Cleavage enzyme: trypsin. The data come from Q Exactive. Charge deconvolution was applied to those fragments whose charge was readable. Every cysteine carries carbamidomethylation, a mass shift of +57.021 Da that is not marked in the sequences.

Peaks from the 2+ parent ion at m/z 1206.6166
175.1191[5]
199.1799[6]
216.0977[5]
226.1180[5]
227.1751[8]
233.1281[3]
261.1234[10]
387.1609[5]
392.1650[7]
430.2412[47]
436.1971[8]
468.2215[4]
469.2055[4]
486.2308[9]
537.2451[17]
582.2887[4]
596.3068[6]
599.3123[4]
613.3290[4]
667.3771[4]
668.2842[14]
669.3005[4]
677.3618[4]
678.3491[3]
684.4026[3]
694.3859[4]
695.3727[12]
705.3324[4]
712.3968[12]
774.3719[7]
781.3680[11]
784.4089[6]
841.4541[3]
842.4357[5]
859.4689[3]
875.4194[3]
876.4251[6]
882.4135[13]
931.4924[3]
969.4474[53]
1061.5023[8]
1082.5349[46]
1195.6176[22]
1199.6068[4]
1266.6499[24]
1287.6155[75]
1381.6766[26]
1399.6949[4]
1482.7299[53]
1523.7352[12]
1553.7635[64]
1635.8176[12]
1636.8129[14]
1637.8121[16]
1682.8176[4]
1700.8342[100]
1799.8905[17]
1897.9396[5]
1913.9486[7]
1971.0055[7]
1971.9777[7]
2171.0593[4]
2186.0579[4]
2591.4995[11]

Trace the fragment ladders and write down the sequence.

The neutral mass of the precursor (m/z 1206.6166, 2+) is 2411.219 Da.

The y ladder begins at 19.018 (water plus a proton) and is read from the C-terminus:
y1 175.1191: +156.1013 = R
y3 436.1971: +261.0780 = a gap consistent with C(+57.02) + T, or M(+15.99) + N
y4 537.2451: +101.0480 = T
y5 668.2842: +131.0391 = M
y6 781.3680: +113.0838 = L/I
y7 882.4135: +101.0455 = T
y8 969.4474: +87.0339 = S
y9 1082.5349: +113.0875 = L/I
y10 1195.6176: +113.0827 = L/I
y11 1266.6499: +71.0323 = A
y12 1381.6766: +115.0267 = D
y13 1482.7299: +101.0533 = T
y14 1553.7635: +71.0336 = A
y15 1700.8342: +147.0707 = F
y16 1799.8905: +99.0563 = V
y17 1913.9486: +114.0581 = N
y? 2186.0579: +272.1093 = a stretch that the mass alone does not identify
Delta mass, final y ion to intact peptide (MH+): 226.17 = a gap consistent with L/I + L/I

The b ions, taken from the N-terminus, build up from a proton (1.007):
b2 227.1751: +226.1678 = a gap consistent with L/I + L/I
b? 613.3290: +386.1539 = a stretch that the mass alone does not identify
b? 712.3968: +99.0678 = V
b? 859.4689: +147.0721 = F

These singly charged ions give only part of the sequence: <226.1678><272.1093>NVFATDALLSTLMT<261.0780>R. L = Leu or Ile.

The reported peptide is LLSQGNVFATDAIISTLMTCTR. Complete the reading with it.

226.1678 = LL (calculated 226.168)
272.1093 = SQG (calculated 272.112)
261.0780 = C[Carbamidomethyl]T (calculated 261.078)
Whole peptide: calculated 2411.219 Da, measured 2411.219.

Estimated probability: 99%
Peak identities: 1700.8342 (y15), 1553.7635 (y14), 1482.7299 (y13), 969.4474 (y8), 1082.5349 (y9), 1381.6766 (y12), 1266.6499 (y11), 1195.6176 (y10), 1799.8905 (y16), 537.2451 (y4), 668.2842 (y5), 882.4135 (y7), 712.3968 (b7), 695.3727 (b7-NH3), 781.3680 (y6), 436.1971 (y3), 227.1751 (b2), 1913.9486 (y17), 596.3068 (b6-NH3), 199.1799 (a2), 842.4357 (b8-NH3), 175.1191 (y1), 387.1609 (internal SQGN), 216.0977 (internal SQ), 1199.6068 (b12-H2O), 1682.8176 (y15-H2O), 694.3859 (b7-H2O), 2186.0579 (y20), 613.3290 (b6), 684.4026 (a7), 859.4689 (b8), 841.4541 (b8-H2O)